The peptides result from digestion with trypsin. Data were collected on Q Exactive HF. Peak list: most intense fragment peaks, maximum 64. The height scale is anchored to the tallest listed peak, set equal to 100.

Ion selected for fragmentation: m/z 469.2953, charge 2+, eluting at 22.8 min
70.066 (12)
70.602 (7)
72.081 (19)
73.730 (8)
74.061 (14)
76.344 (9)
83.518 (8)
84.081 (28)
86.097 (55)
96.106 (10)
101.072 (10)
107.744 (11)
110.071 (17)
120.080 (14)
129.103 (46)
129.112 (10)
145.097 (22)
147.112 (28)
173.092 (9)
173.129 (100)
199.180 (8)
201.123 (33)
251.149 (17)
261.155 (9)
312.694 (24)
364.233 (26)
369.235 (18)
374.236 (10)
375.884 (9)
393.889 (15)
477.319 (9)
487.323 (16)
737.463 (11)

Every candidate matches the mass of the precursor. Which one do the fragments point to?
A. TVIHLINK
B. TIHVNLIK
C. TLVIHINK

Candidate A. For the b and y ions, the match counts are 8 for A, 2 for B and 4 for C.

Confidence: near certain
Annotation: 72.08: Imm-V; 74.06: a1; 84.08: Imm-K-17; 86.10: Imm-L/I; 110.07: Imm-H; 129.10: y1-18; 147.11: y1; 173.13: a2; 201.12: b2; 251.15: internal-IH; 261.16: y2; 312.69: y5^2+; 364.23: internal-IHL; 369.24: y6^2+; 374.24: y3; 477.32: internal-IHLI; 487.32: y4; 737.46: y6